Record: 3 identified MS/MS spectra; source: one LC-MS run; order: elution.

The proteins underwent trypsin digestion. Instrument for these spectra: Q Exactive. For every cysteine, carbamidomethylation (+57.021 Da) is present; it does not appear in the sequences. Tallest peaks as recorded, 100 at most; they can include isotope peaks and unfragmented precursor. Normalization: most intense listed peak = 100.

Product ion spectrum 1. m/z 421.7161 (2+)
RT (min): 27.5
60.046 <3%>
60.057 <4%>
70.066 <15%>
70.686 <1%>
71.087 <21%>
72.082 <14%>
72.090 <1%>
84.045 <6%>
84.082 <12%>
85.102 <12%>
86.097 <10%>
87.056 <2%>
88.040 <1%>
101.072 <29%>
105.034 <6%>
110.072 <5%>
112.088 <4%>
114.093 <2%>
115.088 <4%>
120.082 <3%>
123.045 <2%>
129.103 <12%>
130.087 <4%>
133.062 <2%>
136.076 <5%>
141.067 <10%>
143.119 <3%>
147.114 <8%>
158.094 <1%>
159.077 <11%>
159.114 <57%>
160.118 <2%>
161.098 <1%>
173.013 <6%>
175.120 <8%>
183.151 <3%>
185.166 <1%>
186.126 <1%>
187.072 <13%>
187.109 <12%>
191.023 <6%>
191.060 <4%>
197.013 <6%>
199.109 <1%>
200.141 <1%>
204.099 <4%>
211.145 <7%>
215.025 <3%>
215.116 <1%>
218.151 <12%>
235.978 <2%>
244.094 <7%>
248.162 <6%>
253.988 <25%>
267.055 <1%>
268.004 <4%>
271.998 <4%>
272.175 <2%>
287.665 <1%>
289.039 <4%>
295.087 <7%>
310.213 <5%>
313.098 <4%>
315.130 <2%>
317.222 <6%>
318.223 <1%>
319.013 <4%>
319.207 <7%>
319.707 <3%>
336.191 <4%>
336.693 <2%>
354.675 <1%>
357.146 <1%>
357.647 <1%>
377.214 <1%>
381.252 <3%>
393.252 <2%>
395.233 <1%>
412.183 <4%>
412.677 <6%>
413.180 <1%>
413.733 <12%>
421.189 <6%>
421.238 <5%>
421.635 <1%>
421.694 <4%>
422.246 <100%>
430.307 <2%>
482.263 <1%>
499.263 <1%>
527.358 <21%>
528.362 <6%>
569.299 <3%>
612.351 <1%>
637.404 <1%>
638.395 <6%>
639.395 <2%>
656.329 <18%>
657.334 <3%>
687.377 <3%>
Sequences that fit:
1) SVSSSFTK: near certain
PTMs: none | Error: -0.6 ppm | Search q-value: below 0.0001
Peaks accounted for:
y1	147.114
y2	248.162
y3	395.233
y4	482.263
y5	569.299
y6	656.329
b2	187.109
y1-18	129.103
y1-17	130.087
a1	60.046
a2	159.114
V immonium	72.082
K-17 immonium	84.082
F immonium	120.082
a2 isotope	160.118
y6 isotope	657.334

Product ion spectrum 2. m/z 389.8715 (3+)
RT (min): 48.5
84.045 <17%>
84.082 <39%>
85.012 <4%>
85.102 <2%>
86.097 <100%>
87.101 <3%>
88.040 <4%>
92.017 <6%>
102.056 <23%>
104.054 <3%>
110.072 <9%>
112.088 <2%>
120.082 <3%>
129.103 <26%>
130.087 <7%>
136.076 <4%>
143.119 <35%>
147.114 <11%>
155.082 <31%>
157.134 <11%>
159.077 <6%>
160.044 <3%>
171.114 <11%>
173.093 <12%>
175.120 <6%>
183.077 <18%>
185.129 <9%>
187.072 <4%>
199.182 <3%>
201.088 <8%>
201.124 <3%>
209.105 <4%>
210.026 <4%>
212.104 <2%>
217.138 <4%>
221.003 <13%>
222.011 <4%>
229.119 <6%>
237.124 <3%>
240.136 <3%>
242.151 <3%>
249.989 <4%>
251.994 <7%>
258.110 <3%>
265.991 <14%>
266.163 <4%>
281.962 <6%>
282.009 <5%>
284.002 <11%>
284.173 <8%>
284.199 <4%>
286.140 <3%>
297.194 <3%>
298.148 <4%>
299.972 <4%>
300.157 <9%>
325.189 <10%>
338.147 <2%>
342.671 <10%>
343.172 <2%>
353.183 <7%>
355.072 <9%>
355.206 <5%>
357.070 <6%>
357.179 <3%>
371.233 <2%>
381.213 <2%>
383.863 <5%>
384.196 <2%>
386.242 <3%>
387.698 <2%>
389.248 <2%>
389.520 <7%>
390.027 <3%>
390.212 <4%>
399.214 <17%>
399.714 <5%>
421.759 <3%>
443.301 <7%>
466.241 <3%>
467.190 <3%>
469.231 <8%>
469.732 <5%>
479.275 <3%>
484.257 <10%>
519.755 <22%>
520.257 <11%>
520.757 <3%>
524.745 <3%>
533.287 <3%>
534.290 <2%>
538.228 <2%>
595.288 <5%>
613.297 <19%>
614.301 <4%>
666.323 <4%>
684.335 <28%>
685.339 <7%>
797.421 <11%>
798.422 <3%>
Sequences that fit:
1) EAGLLAEEAHK: near certain
PTMs: none | Error: -0.4 ppm | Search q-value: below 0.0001
Peaks accounted for:
y1	147.114
y2	284.173
y4	484.257
y5	613.297
y6	684.335
y6^2	342.671
y7	797.421
y7^2	399.214
b2	201.088
b3	258.110
y1-18	129.103
y1-17	130.087
y2-18	266.163
y4-18	466.241
y5-18	595.288
y5-18^2	298.148
y6-18	666.323
b2-18	183.077
b4-18	353.183
a1	102.056
a2	173.093
internal GL-28	143.119
internal LA-28	157.134
internal GL	171.114
internal LA	185.129
internal AH	209.105
internal AGL	242.151
internal GLL	284.199
internal EAH	338.147
internal EEAH	467.190
E-18 immonium	84.045
K-17 immonium	84.082
L/I immonium	86.097
H immonium	110.072
L/I immonium isotope	87.101
y6^2 isotope	343.172
y7^2 isotope	399.714
y5 isotope	614.301
y6 isotope	685.339
y7 isotope	798.422

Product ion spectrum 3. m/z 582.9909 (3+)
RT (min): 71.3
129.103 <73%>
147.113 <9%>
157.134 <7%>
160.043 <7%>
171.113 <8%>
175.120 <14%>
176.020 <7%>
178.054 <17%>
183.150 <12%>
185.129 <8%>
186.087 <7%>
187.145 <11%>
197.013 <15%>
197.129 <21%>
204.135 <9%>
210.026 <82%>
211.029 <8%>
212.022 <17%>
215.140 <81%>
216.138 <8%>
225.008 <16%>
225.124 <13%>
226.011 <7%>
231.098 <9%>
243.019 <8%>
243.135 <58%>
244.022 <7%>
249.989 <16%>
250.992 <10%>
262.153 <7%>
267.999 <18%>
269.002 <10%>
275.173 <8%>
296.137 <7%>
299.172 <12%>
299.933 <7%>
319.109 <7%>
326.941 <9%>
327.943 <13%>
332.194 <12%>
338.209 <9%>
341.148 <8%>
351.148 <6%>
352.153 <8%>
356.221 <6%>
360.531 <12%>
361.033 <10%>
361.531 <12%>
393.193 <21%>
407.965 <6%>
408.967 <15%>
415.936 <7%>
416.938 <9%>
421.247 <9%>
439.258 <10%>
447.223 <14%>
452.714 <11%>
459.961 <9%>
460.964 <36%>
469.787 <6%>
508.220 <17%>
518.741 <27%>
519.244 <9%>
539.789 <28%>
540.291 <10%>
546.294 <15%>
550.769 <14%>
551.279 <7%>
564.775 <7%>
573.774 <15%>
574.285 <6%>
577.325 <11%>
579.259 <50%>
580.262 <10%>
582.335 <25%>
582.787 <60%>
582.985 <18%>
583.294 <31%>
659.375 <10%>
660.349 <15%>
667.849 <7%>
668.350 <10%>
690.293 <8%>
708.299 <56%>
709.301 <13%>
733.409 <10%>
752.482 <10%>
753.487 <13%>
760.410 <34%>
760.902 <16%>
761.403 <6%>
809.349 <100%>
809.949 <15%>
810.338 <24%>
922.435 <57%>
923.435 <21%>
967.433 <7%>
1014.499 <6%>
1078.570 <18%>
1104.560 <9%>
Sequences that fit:
1) KVSISKENTTIVDGAGK: very likely
PTMs: none | Error: -0.8 ppm | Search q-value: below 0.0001
Peaks accounted for:
y1	147.113
y2	204.135
y3	275.173
y4	332.194
y5	447.223
y6	546.294
y7	659.375
y8	760.410
y11	1104.560
y13^2	660.349
y16^2	809.949
y1-18	129.103
p-17^3	577.325
Likely interfering peptide: ELLTEADMSR [z=2] - y1 175.120, b2 243.135, y2 262.153, b3 356.221, y3 393.193, y4 508.220, y5 579.259, y6 708.299, y7 809.349, y8 922.435